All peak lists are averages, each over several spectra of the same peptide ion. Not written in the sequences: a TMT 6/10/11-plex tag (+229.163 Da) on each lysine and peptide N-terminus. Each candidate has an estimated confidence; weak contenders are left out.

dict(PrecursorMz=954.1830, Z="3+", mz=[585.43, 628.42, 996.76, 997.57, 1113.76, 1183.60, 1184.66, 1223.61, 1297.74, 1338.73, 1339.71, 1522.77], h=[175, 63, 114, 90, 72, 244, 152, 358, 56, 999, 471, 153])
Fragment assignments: 997.57: y6, 1183.60: y8, 1522.77: y11, 585.43: b3, 1223.61: b9, 1338.73: b10, 628.42: a4, 1184.66: y8 13C, 1339.71: b10 13C
Top hit: QLNAPLEEVDPEIADIIEHEK, probable, 90%
Modifications: only the fixed ones | Elemental formula: C121[13C]8H208N28[15N]2O42 | Theoretical neutral mass: 2859.5271 Da | Cleavages seen: 5 of 20 | Order not shown by the fragments: Q1-N3, A4-V9, P11-I13, A14-D15, I16-K21

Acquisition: The sample derives from Zea mays. How were the ions fragmented? By CID. MS2 resolution: low (0.5 m/z tolerance).